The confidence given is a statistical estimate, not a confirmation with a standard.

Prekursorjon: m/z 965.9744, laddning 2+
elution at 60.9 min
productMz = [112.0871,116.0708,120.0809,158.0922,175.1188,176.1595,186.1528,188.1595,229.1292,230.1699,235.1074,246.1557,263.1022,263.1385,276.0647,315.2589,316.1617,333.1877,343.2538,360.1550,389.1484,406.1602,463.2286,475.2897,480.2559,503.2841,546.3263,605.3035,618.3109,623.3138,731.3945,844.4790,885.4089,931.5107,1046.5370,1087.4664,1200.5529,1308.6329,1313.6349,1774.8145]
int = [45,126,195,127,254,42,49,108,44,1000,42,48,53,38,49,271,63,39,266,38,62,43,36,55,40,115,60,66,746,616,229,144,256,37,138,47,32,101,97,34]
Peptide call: [TMT6plex]-IC[Carbamidomethyl]DLLSDFDE[Methyl]FSAR [very likely]
Formula: C82[13C]4H132N19[15N]O28S
Calculated monoisotopic mass: 1929.9345 Da
Cleavages seen: 12 of 13
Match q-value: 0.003
Observed mass: 1929.934 Da
Order not fixed by the main ion series: F8-D9
Fragment assignments: 112.0871: imm. R-NH3, 120.0809: imm. F, 158.0922: y1-NH3, 175.1188: y1, 229.1292: y2-NH3, 230.1699: intact tag, 235.1074: internal FS, 246.1557: y2, 263.1022: internal DF, 276.0647: internal C[Carbamidomethyl]D, 315.2589: a1, 316.1617: y3-NH3, 333.1877: y3, 343.2538: b1, 389.1484: internal C[Carbamidomethyl]DL, 406.1602: internal FDE[Methyl], 463.2286: y4-NH3, 475.2897: a2, 480.2559: y4, 503.2841: b2, 605.3035: y5-H2O, 618.3109: b3, 623.3138: y5, 731.3945: b4, 844.4790: b5, 885.4089: y7, 931.5107: b6, 1046.5370: b7, 1087.4664: y9, 1200.5529: y10, 1308.6329: b9, 1313.6349: y11

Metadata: The sample was prepared from Mus musculus. Experimental condition: strain: C57BL/6 background; material: tibialis anterior muscle; health: mixed: healthy and Duchenne muscular dystrophy models; time: 16 weeks of age; multiplexed genotypes: wild type, mdx, mdx52 (3 mice each); fraction: IEF fraction 09. The sample was digested using trypsin. MS/MS on Q Exactive, fragmentation by HCD.